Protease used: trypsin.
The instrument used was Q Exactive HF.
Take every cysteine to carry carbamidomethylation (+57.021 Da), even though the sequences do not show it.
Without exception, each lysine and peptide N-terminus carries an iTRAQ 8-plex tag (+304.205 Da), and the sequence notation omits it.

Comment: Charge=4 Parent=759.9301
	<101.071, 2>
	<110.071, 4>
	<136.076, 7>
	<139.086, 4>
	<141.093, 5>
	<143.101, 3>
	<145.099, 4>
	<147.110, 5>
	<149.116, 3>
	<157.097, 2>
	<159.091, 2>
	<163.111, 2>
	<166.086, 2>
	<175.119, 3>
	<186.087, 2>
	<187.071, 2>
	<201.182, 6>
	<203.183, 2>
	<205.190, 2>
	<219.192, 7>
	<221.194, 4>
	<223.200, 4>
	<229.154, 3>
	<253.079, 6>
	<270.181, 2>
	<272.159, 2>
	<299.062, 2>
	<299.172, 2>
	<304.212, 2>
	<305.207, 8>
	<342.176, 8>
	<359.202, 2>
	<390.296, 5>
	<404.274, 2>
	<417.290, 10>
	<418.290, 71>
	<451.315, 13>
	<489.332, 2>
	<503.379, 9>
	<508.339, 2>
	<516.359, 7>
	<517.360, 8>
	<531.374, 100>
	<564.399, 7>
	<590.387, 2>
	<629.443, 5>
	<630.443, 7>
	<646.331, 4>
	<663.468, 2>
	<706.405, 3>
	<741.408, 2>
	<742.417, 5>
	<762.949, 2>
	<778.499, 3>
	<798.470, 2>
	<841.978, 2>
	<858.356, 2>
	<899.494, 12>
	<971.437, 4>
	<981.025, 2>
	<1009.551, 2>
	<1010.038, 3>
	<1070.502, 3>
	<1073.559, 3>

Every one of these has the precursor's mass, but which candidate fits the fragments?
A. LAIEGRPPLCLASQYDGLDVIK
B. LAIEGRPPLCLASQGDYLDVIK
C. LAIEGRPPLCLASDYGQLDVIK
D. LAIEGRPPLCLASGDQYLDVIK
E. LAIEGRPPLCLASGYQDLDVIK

C, sequence LAIEGRPPLCLASDYGQLDVIK. Matched ions (b and y): 11 for A, 11 for B, 14 for C, 11 for D and 11 for E.

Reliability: 99%
Matched peaks: 418.290 b1, 451.315 y1, 899.494 b14^2+, 136.076 immonium Y, 564.399 y2, 390.296 a1, 778.499 y4, 1073.559 b17^2+, 706.405 b10^2+, 981.025 b15^2+, 272.159 LAS internal, 798.470 b12^2+, 663.468 y3, 1009.551 b16^2+, 489.332 b2, 762.949 b11^2+, 101.071 immonium Q, 299.172 GQL internal, 841.978 b13^2+